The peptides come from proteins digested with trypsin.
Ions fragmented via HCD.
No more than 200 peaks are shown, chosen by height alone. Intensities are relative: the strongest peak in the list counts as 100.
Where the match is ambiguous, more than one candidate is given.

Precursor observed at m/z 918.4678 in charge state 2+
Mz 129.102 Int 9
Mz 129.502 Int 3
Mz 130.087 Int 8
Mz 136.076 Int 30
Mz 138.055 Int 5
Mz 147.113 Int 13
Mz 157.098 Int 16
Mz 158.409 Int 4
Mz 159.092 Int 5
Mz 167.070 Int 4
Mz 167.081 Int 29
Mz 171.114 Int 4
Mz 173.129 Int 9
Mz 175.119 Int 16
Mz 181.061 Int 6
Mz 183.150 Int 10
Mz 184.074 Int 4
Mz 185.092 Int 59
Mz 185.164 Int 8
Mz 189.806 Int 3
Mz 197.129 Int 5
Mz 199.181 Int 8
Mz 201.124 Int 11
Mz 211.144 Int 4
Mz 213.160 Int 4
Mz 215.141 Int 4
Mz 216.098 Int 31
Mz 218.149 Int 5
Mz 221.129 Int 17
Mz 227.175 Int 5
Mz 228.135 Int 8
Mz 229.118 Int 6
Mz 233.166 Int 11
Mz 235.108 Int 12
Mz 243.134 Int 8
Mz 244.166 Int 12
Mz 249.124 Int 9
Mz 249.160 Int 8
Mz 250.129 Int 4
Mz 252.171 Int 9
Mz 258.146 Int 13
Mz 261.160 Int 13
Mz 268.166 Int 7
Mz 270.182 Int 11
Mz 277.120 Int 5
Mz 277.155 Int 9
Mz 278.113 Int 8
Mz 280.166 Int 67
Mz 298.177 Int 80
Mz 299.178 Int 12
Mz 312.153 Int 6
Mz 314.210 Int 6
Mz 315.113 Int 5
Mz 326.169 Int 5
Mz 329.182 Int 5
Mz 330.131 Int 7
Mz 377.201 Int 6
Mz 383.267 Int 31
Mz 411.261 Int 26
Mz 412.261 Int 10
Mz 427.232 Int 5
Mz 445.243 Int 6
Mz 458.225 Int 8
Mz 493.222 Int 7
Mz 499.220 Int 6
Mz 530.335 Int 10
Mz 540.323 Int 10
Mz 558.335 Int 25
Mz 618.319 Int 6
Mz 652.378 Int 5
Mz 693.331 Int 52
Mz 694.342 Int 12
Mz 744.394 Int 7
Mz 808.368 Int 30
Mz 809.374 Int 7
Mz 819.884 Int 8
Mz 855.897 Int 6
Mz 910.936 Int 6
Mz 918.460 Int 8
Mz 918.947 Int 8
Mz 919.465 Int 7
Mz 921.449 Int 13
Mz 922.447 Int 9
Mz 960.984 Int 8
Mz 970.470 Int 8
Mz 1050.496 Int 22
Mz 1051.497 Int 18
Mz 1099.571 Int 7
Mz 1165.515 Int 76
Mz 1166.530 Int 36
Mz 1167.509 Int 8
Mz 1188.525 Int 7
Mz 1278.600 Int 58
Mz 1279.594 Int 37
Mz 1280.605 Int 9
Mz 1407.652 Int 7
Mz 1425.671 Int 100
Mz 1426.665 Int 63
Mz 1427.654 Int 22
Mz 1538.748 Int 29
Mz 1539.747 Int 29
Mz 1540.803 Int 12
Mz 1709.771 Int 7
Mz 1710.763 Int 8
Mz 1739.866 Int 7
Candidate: PSIIFIDEIDSLC[Carbamidomethyl]SAR, 0.99
Mods: carbamidomethylation on C13 | Chemical formula: C80H130N20O27S | Calculated monoisotopic mass: 1834.9135 Da | Mass error: +4.1 ppm | Intensity explained: 66% | Neutral mass: 1834.921 Da | Residues the ladder does not order: P1-S2, S11-L12, C13-A15
Annotation: 175.119 -> y1 +R, 493.222 -> y4 +C[Carbamidomethyl]SA, 693.331 -> y6 +SL, 808.368 -> y7 +D, 921.449 -> y8 +I, 1050.496 -> y9 +E, 1165.515 -> y10 +D, 1278.600 -> y11 +I, 1425.671 -> y12 +F, 1538.748 -> y13 +I, 185.092 -> b2 +PS, 298.177 -> b3 +I, 411.261 -> b4 +I, 558.335 -> b5 +F, 1407.652 -> y12-H2O, 167.081 -> b2-H2O, 280.166 -> b3-H2O, 540.323 -> b5-H2O, 157.098 -> a2, 270.182 -> a3, 383.267 -> a4, 530.335 -> a5, 918.460 -> prec^2+, 173.129 -> internal SI-CO, 199.181 -> internal II-CO, 201.124 -> internal SI, 215.141 -> internal EI-CO, 227.175 -> internal II, 229.118 -> internal ID, 233.166 -> internal IF-CO, 243.134 -> internal EI, 261.160 -> internal IF, 314.210 -> internal SII, 299.178 -> b3 isotope, 412.261 -> b4 isotope, 809.374 -> y7 isotope, 922.447 -> y8 isotope, 1051.497 -> y9 isotope, 1279.594 -> y11 isotope, 1280.605 -> y11 2nd isotope, 1426.665 -> y12 isotope, 1539.747 -> y13 isotope